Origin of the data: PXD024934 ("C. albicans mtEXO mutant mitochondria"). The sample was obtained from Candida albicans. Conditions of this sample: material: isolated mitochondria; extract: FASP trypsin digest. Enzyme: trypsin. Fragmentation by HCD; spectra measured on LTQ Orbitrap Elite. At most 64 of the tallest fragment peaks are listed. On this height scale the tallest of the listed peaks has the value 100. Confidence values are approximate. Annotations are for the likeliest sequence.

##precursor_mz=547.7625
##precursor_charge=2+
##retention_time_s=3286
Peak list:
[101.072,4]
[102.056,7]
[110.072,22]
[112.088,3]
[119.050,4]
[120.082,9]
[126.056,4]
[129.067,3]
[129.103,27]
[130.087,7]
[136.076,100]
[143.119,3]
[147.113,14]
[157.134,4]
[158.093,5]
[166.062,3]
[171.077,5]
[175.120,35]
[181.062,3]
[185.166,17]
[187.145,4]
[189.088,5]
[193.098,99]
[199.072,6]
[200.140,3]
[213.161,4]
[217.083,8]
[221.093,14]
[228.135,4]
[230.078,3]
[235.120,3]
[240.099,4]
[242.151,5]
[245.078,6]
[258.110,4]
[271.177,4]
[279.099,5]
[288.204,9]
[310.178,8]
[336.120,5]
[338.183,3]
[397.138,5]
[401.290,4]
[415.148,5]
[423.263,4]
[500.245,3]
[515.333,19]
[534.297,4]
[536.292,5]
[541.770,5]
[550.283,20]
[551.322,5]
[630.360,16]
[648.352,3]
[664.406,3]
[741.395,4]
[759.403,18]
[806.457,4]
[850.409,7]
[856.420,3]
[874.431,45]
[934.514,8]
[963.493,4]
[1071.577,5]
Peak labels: [(175.12, "y1 +R"), (288.20, "y2 +I"), (401.29, "y3 +L"), (515.33, "y4 +N"), (630.36, "y5 +D"), (759.40, "y6 +E"), (874.43, "y7 +D"), (221.09, "b2 +GY"), (336.12, "b3 +D"), (158.09, "y1-NH3"), (271.18, "y2-NH3"), (741.40, "y6-H2O"), (856.42, "y7-H2O"), (193.10, "a2"), (200.14, "int(NL-CO)"), (217.08, "int(DE-CO)"), (228.14, "int(NL)"), (230.08, "int(DN)"), (245.08, "int(DE)"), (279.10, "int(YD)"), (102.06, "immonium E"), (112.09, "immonium R-NH3"), (136.08, "immonium Y")]
Top candidate: GYDEDNLIR
Certainty: high, 99%
Other possibilities: none in contention
Modified residues: none; Molecular formula: C46H71N13O18; Theoretical neutral mass: 1093.5040 Da; Mass error: +5.9 ppm; Intensity explained: 61%; Bonds covered: 7 of 8; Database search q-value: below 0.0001; Protein's organism: Candida albicans